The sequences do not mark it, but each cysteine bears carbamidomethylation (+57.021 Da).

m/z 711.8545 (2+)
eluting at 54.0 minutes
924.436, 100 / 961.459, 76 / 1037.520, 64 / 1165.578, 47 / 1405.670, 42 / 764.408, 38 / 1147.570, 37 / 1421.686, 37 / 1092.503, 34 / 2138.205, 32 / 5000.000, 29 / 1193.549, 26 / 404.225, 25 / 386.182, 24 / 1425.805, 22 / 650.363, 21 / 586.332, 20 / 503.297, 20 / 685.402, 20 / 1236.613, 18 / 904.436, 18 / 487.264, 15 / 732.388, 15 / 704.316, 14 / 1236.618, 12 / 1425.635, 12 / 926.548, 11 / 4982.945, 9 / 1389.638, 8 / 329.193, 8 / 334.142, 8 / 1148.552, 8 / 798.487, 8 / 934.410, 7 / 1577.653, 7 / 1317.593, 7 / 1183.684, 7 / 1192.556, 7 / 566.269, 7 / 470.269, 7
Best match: WAQICNFVQTR
Assignment confidence: confident, 99%
Other contenders: none close
Molecular formula: C63H95N19O17S | Share of listed intensity explained: 43% | Backbone bonds with an ion: 8 of 10
Fragment assignments: y7 924.44, y8 1037.52, y9 1165.58, y6 764.41, y9-H2O 1147.57, y3 404.23, b3 386.18, y5 650.36, y4 503.30, y10 1236.61, y9-NH3 1148.55

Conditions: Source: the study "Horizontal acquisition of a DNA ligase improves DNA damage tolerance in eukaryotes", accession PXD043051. The origin of the sample is Adineta vaga. Protease: trypsin. Data acquired on timsTOF Pro.